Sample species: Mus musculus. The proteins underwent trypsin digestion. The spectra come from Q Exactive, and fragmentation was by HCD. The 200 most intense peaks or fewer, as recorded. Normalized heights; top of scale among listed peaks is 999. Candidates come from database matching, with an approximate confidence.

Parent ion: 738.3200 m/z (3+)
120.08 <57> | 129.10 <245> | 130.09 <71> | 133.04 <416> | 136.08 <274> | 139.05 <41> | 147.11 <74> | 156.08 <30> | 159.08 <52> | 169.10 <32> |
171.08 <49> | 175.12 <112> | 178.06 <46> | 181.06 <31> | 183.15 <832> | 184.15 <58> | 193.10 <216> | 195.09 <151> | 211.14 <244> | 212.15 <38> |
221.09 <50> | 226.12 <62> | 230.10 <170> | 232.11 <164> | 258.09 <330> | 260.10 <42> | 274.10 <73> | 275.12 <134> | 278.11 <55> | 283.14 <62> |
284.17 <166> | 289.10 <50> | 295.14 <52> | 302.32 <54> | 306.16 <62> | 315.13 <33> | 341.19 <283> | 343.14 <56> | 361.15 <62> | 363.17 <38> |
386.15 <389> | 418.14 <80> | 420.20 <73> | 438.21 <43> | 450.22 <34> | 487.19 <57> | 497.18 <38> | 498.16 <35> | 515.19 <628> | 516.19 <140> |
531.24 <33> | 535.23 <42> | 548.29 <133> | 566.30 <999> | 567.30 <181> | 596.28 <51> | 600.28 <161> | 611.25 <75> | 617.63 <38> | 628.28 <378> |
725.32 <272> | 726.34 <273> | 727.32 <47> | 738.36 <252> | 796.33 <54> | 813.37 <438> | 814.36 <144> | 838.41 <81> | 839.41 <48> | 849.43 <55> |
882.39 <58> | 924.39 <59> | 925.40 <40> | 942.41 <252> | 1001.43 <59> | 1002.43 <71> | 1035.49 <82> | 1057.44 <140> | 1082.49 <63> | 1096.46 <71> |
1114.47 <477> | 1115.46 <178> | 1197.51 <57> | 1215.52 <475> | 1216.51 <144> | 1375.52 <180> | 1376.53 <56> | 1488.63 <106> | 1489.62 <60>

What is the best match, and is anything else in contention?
{"PLPC[Carbamidomethyl]QELC[Carbamidomethyl]TGDESC[Carbamidomethyl]PQGHK": "confident"}

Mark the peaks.
147.11  y1
284.17  y2
341.19  y3
566.30  y5
726.34  y6
813.37  y7
942.41  y8
1057.44  y9
1114.47  y10
1215.52  y11
1375.52  y12
1488.63  y13
211.14  b2
596.28  b5
725.32  b6
838.41  b7
129.10  y1-H2O
130.09  y1-NH3
796.33  y7-NH3
924.39  y8-H2O
1096.46  y10-H2O
1197.51  y11-H2O
450.22  b4-H2O
183.15  a2
159.08  internal TG
195.09  internal GH
226.12  internal PQ
274.10  internal TGD
283.14  internal PQG
289.10  internal C[Carbamidomethyl]Q
386.15  internal PC[Carbamidomethyl]Q
418.14  internal C[Carbamidomethyl]QE
420.20  internal PQGH
515.19  internal PC[Carbamidomethyl]QE
628.28  internal PC[Carbamidomethyl]QEL
133.04  Imm-C(cam)
184.15  a2 13C
212.15  b2 13C
516.19  internal PC[Carbamidomethyl]QE 13C
567.30  y5 13C
839.41  b7 13C
925.40  y8-H2O 13C
1115.46  y10 13C
1376.53  y12 13C
1489.62  y13 13C

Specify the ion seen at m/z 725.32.
The annotation at m/z 725.32 is b6, which stands for the first 6 residues (PLPCQE), charge 1+.